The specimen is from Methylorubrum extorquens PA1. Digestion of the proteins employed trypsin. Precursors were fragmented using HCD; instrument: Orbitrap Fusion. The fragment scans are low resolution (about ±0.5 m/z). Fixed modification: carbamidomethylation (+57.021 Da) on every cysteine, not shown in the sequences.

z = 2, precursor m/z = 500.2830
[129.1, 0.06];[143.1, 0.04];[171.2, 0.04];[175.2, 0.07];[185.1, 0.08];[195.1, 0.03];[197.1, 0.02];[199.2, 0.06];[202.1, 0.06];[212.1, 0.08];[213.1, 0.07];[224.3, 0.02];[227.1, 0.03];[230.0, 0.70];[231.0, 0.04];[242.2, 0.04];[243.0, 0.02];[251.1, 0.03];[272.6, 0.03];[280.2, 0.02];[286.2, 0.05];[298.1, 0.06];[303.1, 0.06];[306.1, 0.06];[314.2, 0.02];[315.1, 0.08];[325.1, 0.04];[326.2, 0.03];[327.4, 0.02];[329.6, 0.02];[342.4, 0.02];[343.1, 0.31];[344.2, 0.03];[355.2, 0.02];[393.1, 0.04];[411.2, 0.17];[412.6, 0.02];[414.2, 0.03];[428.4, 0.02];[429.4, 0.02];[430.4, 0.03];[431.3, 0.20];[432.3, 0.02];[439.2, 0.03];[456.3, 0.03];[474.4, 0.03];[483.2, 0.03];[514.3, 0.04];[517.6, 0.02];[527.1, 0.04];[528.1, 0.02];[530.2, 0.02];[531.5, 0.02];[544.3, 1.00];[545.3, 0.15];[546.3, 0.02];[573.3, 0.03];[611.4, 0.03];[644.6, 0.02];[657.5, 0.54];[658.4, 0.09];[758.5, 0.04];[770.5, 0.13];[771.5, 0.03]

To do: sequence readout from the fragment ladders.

Taking the precursor at m/z 500.2830 with its charge of 2+, we get a neutral mass of 998.551 Da.

y ions, from the C-terminus, starting at water plus a proton (19.018):
y1 175.2: +156.2 = R
y2 303.1: +127.9 = K/Q
y3 431.3: +128.2 = K/Q
y4 544.3: +113.0 = L/I
y5 657.5: +113.2 = L/I
y6 770.5: +113.0 = L/I
Gap between the last y ion and the whole peptide (MH+): 229.1 = maybe D + N, or K/Q + T; order not shown

b ions: N-terminus first, starting mass one proton (1.007):
b2 230.0: +229.0 = maybe D + N, or K/Q + T; order not shown
b3 343.1: +113.1 = L/I
b4 456.3: +113.2 = L/I

Partial sequence: <229.0>LLL(K/Q)(K/Q)R. L is written for L/I.

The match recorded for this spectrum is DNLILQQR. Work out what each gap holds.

Gap 229.0 -> DN (229.070)
Calculated mass 998.551 Da; observed 998.551 Da.

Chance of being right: 0.99
Marked peaks: 544.3: y4+; 230.0: b2+; 657.5: y5+; 343.1: b3+; 431.3: y3+; 545.3: y4+ isotope; 770.5: y6+; 658.4: y5+ isotope; 212.1: b2-H2O+; 315.1: a3+; 175.2: y1+; 202.1: a2+; 303.1: y2+; 286.2: y2-NH3+; 325.1: b3-H2O+; 414.2: y3-NH3+; 456.3: b4+; 771.5: y6+ isotope; 439.2: b4-NH3+; 432.3: y3+ isotope